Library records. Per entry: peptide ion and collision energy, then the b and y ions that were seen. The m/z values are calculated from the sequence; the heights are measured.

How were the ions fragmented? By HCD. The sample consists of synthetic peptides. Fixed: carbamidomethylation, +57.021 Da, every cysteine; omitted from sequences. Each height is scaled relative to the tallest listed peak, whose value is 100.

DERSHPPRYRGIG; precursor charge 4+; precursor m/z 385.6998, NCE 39
(189.123,2) = y2|(201.093,1) = b3 2+|(209.094,1) = b5 3+|(245.077,2) = b2|(305.843,4) = y8 3+|
(313.138,2) = b5 2+|(361.209,4) = y6 2+|(401.178,12) = b3|(402.246,1) = y4|(409.735,61) = y7 2+|
(432.574,2) = y11 3+|(458.262,100) = y8 2+|(475.588,2) = y12 3+|(488.210,9) = b4|(526.791,2) = y9 2+|
(565.309,8) = y5|(570.307,3) = y10 2+|(625.269,5) = b5|(721.410,1) = y6|(818.463,2) = y7

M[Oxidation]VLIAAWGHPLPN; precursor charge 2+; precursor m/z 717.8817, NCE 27
(133.061,1) = y1|(230.114,39) = y2|(247.111,60) = b2|(343.198,1) = y3|(360.195,100) = b3|
(440.250,12) = y4|(473.279,19) = b4|(481.746,1) = y9 2+|(498.260,1) = b9 2+|(538.288,1) = y10 2+|
(544.316,10) = b5|(546.787,1) = b10 2+|(577.309,4) = y5|(594.830,1) = y11 2+|(603.329,3) = b11 2+|
(615.353,7) = b6|(634.331,16) = y6|(651.855,1) = b12 2+|(801.433,3) = b7|(820.410,19) = y7|
(858.454,1) = b8|(891.447,28) = y8|(962.484,63) = y9|(995.513,3) = b9|(1075.568,39) = y10|
(1092.566,1) = b10|(1188.652,28) = y11|(1205.650,10) = b11|(1287.721,1) = y12

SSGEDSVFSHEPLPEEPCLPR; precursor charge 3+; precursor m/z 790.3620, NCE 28
(175.071,14) = b2|(175.119,2) = y1|(232.093,3) = b3|(272.172,10) = y2|(321.673,12) = y5 2+|
(361.135,8) = b4|(385.256,2) = y3|(476.162,7) = b5|(499.242,100) = y8 2+|(545.286,2) = y4|
(563.194,2) = b6|(581.736,6) = b11 2+|(604.311,4) = y10 2+|(630.262,10) = b12 2+|(642.339,49) = y5|
(662.263,4) = b7|(686.804,7) = b13 2+|(737.361,5) = y12 2+|(771.382,20) = y6|(780.877,7) = y13 2+|
(799.852,2) = b15 2+|(854.412,14) = y14 2+|(900.424,12) = y7|(903.946,6) = y15 2+|(947.462,13) = y16 2+|
(997.477,88) = y8|(1004.975,18) = y17 2+|(1069.497,3) = y18 2+|(1098.007,22) = y19 2+|(1110.561,3) = y9|
(1162.465,14) = b11|(1207.614,23) = y10|(1259.517,2) = b12|(1336.657,4) = y11|(1372.602,28) = b13

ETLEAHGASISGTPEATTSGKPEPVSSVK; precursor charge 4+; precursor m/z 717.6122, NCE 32
(147.113,8) = y1|(231.098,6) = b2|(246.181,4) = y2|(308.687,1) = y6 2+|(333.213,4) = y3|
(344.182,1) = b3|(420.245,8) = y4|(421.735,9) = y8 2+|(448.709,3) = b9 2+|(485.782,2) = y9 2+|
(514.293,2) = y10 2+|(538.618,46) = y16 3+|(548.767,2) = b11 2+|(557.809,3) = y11 2+|(572.300,2) = y17 3+|
(577.278,1) = b12 2+|(608.333,6) = y12 2+|(616.366,21) = y6|(620.318,2) = y19 3+|(658.856,12) = y13 2+|
(676.328,3) = b14 2+|(681.320,5) = b6|(694.375,26) = y14 2+|(708.347,3) = b22 3+|(738.342,3) = b7|
(758.896,15) = y15 2+|(775.396,5) = y24 3+|(799.075,2) = y25 3+|(807.423,100) = y16 2+|(809.379,6) = b8|
(842.089,2) = y26 3+|(842.462,42) = y8|(857.947,5) = y17 2+|(879.784,7) = y27 3+|(886.457,13) = y18 2+|
(896.411,15) = b9|(913.466,2) = y28 3+|(929.973,17) = y19 2+|(970.557,3) = y9|(986.515,1) = y20 2+|
(1009.495,4) = b10|(1027.578,6) = y10|(1030.031,2) = y21 2+|(1094.061,2) = y23 2+|(1096.527,3) = b11|
(1114.610,5) = y11|(1153.548,5) = b12|(1215.658,5) = y12|(1254.596,4) = b13|(1316.706,3) = y13|
(1387.743,2) = y14

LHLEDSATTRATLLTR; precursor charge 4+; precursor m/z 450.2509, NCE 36
(175.119,39) = y1|(251.150,73) = b2|(276.167,21) = y2|(364.234,26) = b3|(389.251,27) = y3|
(415.764,3) = y7 2+|(466.288,29) = y8 2+|(493.277,10) = b4|(502.335,11) = y4|(516.812,100) = y9 2+|
(552.330,19) = y10 2+|(595.846,7) = y11 2+|(603.382,7) = y5|(608.304,13) = b5|(674.420,16) = y6|
(695.336,11) = b6